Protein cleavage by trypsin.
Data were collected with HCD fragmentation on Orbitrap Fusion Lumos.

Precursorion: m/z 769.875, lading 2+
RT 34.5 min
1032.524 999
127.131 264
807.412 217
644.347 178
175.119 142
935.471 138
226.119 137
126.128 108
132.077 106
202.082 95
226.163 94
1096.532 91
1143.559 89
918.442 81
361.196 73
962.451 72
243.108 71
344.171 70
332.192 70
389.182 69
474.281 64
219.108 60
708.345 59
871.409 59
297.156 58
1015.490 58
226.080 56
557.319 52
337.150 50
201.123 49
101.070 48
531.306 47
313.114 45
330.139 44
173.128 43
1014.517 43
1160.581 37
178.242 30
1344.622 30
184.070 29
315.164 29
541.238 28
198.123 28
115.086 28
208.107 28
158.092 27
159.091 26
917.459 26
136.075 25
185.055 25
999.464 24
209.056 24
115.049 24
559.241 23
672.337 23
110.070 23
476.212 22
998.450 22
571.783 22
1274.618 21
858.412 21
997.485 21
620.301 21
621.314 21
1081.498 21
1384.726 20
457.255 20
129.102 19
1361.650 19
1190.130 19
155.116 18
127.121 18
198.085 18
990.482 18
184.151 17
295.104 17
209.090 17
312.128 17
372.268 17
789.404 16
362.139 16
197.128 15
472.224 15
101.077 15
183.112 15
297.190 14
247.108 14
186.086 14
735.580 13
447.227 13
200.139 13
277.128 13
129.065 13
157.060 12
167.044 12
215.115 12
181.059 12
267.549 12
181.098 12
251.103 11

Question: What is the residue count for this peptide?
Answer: Peptide length = 12 residues.

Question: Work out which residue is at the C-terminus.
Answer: R = arginine.

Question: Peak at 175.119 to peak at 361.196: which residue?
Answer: Gap: 186.077 | Match: tryptophan (W) | Residue mass: 186.079

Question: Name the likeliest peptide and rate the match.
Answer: ISNQPQYSM(+15.99)LWR, probability 99%

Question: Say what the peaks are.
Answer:
| m/z | ion |
|---|---|
| 101.070 | Q immonium |
| 136.075 | Y immonium |
| 158.092 | y1-NH3 |
| 159.091 | W immonium |
| 173.128 | a2 |
| 175.119 | y1 |
| 183.112 | b2-H2O |
| 201.123 | b2 |
| 297.156 | b3-H2O |
| 315.164 | b3 |
| 344.171 | y2-NH3 |
| 361.196 | y2 |
| 457.255 | y3-NH3 |
| 474.281 | y3 |
| 557.319 | y4-CH4SO |
| 621.314 | y4 |
| 644.347 | y5-CH4SO |
| 708.345 | y5 |
| 807.412 | y6-CH4SO |
| 871.409 | y6 |
| 918.442 | b8 |
| 935.471 | y7-CH4SO |
| 999.464 | y7 |
| 1032.524 | y8-CH4SO |
| 1096.532 | y8 |
| 1160.581 | y9-CH4SO |
| 1274.618 | y10-CH4SO |
| 1361.650 | y11-CH4SO |

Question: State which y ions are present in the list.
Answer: y1, y2, y3, y4, y5, y6, y7 and y8.

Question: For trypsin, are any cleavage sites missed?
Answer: Zero.